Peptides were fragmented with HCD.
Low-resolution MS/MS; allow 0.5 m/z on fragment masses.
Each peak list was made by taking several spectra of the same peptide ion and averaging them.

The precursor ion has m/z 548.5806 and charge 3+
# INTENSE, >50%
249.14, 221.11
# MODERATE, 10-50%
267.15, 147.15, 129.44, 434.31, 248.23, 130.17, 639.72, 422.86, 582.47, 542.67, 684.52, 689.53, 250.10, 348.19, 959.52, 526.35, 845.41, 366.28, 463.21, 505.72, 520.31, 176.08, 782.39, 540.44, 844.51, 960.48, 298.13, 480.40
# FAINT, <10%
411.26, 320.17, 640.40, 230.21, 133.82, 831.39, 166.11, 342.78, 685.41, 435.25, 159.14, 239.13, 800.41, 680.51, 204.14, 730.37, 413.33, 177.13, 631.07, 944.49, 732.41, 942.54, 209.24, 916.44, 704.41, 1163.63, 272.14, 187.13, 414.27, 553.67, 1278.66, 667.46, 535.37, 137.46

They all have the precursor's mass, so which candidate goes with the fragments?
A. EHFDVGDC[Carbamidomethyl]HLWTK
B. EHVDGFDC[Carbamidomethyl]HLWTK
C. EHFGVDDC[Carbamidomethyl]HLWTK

Answer: B
Ion matches (b and y): 16 for A, 19 for B and 16 for C.

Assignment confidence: high, 99%
Assigned peaks: 130.17 (y_1-NH3), 147.15 (y_1), 159.14 (imm W), 230.21 (y_2-H2O), 239.13 (a_2), 248.23 (y_2), 249.14 (b_2-H2O), 267.15 (b_2), 342.78 (y_5 2+), 348.19 (b_3-H2O), 366.28 (b_3), 422.86 (y_6 2+), 434.31 (y_3), 435.25 (y_3 13C), 463.21 (b_4-H2O), 480.40 (y_7 2+), 505.72 (y_12 3+), 520.31 (b_5-H2O), 540.44 (b_9-H2O 2+), 542.67 (parent-H2O 3+), 553.67 (y_8 2+), 582.47 (y_9 2+), 631.07 (y_10-H2O 2+), 639.72 (y_10 2+), 667.46 (y_5-NH3), 680.51 (y_11-H2O 2+), 684.52 (y_5), 689.53 (y_11 2+), 782.39 (b_7-H2O), 800.41 (b_7), 844.51 (y_6), 959.52 (y_7), 1163.63 (y_9), 1278.66 (y_10)